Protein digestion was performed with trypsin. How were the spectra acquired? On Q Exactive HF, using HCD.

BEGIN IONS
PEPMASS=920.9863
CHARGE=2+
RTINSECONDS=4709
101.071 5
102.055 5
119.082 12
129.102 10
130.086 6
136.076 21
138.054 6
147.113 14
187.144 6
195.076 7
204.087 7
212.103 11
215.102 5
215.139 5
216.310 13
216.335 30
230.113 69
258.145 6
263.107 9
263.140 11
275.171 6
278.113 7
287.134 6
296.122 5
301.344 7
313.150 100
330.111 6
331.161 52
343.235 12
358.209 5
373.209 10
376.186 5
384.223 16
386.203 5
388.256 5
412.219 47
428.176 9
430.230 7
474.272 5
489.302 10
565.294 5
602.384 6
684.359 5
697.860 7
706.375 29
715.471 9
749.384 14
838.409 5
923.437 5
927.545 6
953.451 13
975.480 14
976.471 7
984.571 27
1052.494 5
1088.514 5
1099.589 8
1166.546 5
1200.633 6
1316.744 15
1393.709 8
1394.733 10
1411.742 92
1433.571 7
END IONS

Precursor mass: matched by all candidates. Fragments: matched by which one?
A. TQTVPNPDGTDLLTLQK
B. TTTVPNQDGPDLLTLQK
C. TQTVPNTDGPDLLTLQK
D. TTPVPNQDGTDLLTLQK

Select C (TQTVPNTDGPDLLTLQK). Compare the matched b and y ions: 12 for A, 9 for B, 14 for C and 6 for D.

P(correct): 99%
Labelled peaks:
101.071: Q immonium
129.102: y1-H2O
130.086: y1-NH3
147.113: y1
187.144: int. LT-CO
212.103: b2-H2O
215.139: int. LT
230.113: b2
258.145: y2-NH3
275.171: y2
313.150: b3-H2O
331.161: b3
388.256: y3
412.219: b4-H2O
428.176: int. PNTD
430.230: b4
489.302: y4
602.384: y5
697.860: y13-NH3++
706.375: y13++
715.471: y6
927.545: y8
984.571: y9
1099.589: y10
1411.742: y13